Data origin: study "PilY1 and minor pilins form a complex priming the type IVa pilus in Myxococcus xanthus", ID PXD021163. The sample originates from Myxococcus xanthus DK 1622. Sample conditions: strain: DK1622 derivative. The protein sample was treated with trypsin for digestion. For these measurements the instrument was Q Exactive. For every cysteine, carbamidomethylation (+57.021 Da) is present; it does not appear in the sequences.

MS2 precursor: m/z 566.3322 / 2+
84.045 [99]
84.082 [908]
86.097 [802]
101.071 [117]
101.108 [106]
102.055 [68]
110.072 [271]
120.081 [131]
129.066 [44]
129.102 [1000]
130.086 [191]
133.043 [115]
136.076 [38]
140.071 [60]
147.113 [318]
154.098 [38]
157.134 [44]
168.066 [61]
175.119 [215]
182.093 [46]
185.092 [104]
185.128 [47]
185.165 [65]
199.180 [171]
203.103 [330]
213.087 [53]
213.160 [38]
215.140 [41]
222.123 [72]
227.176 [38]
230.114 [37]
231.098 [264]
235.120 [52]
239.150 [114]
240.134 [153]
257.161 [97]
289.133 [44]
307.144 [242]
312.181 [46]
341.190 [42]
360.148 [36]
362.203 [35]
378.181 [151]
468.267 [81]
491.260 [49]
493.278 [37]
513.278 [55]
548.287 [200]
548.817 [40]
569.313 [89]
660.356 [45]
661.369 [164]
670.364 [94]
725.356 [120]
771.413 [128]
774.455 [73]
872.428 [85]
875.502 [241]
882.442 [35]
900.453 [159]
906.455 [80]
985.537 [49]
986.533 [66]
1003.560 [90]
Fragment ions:
y1-H2O 129.102
K-NH3 immonium 84.082
L/I immonium 86.097
y1 147.113
y2 307.144
y8 875.502
y5 548.287
y1-NH3 130.086
y6 661.369
b2-NH3 240.134
y3 378.181
Q immonium 101.071
C(cam) immonium 133.043
b2-H2O 239.150
a1 101.108
Q-NH3 immonium 84.045
b2 257.161
y9 1003.560
y7 774.455
y9-NH3 986.533
y4 491.260
y2-H2O 289.133
b9^2 493.278
Proposed sequence: KQTILGLACK
Confidence: 0.99
PTMs: only the fixed ones | Chemical formula: C49H90N14O14S | Calculated monoisotopic mass: 1130.6482 Da | Mass error: +1.5 ppm | Explained intensity: 60% | Bond coverage: 9 of 9 | Protein: Hydrolase, alpha/beta fold family (MXAN_0158, Q1DFY2) | Precursor neutral mass: 1130.650 Da | Stretches of unproven order: none